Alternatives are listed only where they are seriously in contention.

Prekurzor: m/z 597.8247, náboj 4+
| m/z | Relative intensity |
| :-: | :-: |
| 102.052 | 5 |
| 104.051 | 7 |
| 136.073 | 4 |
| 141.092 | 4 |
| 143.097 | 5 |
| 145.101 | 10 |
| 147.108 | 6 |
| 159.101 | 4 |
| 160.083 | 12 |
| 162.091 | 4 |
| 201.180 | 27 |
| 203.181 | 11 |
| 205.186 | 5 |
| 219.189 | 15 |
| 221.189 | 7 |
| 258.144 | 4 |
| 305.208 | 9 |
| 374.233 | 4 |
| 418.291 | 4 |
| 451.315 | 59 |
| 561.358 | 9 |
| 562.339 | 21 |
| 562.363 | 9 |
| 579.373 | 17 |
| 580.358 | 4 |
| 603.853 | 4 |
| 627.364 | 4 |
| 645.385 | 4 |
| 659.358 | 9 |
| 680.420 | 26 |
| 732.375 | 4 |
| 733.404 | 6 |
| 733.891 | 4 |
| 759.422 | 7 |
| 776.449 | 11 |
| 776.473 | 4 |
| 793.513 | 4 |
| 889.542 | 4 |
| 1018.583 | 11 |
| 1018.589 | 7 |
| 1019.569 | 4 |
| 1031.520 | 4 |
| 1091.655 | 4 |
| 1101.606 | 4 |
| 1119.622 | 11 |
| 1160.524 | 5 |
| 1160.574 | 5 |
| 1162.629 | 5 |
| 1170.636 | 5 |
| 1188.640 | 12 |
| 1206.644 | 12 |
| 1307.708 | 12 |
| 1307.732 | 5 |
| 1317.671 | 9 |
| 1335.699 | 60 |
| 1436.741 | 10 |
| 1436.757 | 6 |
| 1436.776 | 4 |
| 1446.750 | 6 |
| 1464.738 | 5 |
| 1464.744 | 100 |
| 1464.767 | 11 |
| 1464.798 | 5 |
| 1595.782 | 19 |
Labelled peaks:
451.32: y1 +K[iTRAQ8plex]
579.37: y2 +Q
680.42: y3 +T
793.51: y4 +L
776.45: b4
889.54: b5 +I
1018.58: b6 +E
1119.62: b7 +T
1206.64: b8 +S
1335.70: b9 +E
1464.74: b10 +E
1595.78: b11 +M
562.34: y2-NH3
776.47: y4-NH3
759.42: b4-NH3
1101.61: b7-H2O
1188.64: b8-H2O
1317.67: b9-H2O
659.36: b9-H2O²⁺
1446.75: b10-H2O
1307.71: a9
1436.74: a10
104.05: M immonium
Assignment: [iTRAQ8plex]-SIRDIETSEEMLTQK[iTRAQ8plex]
Estimated probability: 99%
Not ruled out: none
PTMs: an iTRAQ 8-plex tag on the N-terminus and an iTRAQ 8-plex tag on K15
Molecular formula: C87[13C]14H174N26[15N]2O35S
Calculated monoisotopic mass: 2387.2827 Da
Precursor error: -5.5 ppm
Share of listed intensity explained: 62%
Bond coverage: 11 of 14
Protein match: Inhibitor of nuclear factor kappa-B kinase-interacting protein (Ikbip, Q9DBZ1)
Residues: 127-141
Residues the ladder does not order: S1-D4

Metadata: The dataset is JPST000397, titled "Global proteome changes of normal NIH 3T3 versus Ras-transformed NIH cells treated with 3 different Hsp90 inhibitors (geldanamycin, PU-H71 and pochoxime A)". The analysed material came from Mus musculus. Experimental condition: material: cultured fibroblast cells; time: 24 h treatment; medium: DMEM with 10% fetal bovine serum; mixed in run: normal NIH-3T3 and Ras-transformed NIH-3T3 cells treated with vehicle (DMSO), geldanamycin, PU-H71 or pochoxime A. Proteolytic enzyme: trypsin. The measurements were made on TripleTOF 5600.